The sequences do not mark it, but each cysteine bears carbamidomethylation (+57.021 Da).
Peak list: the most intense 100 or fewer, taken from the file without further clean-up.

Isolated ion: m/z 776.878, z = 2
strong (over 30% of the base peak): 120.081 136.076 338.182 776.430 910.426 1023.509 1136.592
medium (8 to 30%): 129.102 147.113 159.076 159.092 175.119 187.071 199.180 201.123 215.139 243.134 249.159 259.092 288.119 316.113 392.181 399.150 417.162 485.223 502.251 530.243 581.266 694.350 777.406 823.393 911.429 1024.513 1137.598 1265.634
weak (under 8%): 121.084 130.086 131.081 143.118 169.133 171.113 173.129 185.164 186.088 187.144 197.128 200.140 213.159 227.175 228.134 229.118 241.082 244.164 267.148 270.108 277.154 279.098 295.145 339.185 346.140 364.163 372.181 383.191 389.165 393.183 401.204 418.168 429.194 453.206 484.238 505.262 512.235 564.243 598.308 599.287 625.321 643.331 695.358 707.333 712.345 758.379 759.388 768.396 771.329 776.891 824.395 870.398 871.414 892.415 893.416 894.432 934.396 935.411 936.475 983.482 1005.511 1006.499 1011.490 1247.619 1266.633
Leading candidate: TGEELLSEIQDYR (0.99)
Formula: C66H105N17O26
Explained intensity: 67%
Backbone bonds with an ion: 11 of 12
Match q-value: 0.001
Observed mass: 1551.741 Da
Order taken from the database: T1-G2
Ion assignments: a_2 at 131.08 | Y immonium at 136.08 | b_2 at 159.08 | LS-CO internal at 173.13 | y_1 at 175.12 | GE internal at 187.07 | LL-CO internal at 199.18 | LS internal at 201.12 | EL-CO internal at 215.14 | LL internal at 227.18 | EE-H2O internal at 241.08 | EL internal at 243.13 | EE internal at 259.09 | b_3-H2O at 270.11 | DY internal at 279.10 | b_3 at 288.12 | GEE internal at 316.11 | y_2 at 338.18 | y_2 isotope at 339.19 | a_4 at 389.17 | b_4-H2O at 399.15 | b_4 at 417.16 | b_4 isotope at 418.17 | GEEL internal at 429.19 | y_3 at 453.21 | a_5 at 502.25 | b_5-H2O at 512.24 | b_5 at 530.24 | y_4-NH3 at 564.24 | y_4 at 581.27 | b_6-H2O at 625.32 | b_6 at 643.33 | y_5 at 694.35 | y_5 isotope at 695.36 | b_7-H2O at 712.35 | y_6 at 823.39 | y_6 isotope at 824.40 | y_7-H2O at 892.42 | y_7-H2O isotope at 893.42 | y_7 at 910.43 | y_7 isotope at 911.43 | y_8 at 1023.51 | y_8 isotope at 1024.51 | y_9 at 1136.59 | y_9 isotope at 1137.60 | y_10-H2O at 1247.62 | y_10 at 1265.63 | y_10 isotope at 1266.63

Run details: Digestion enzyme: trypsin. Fragmentation was carried out by HCD, with Q Exactive HF as the instrument.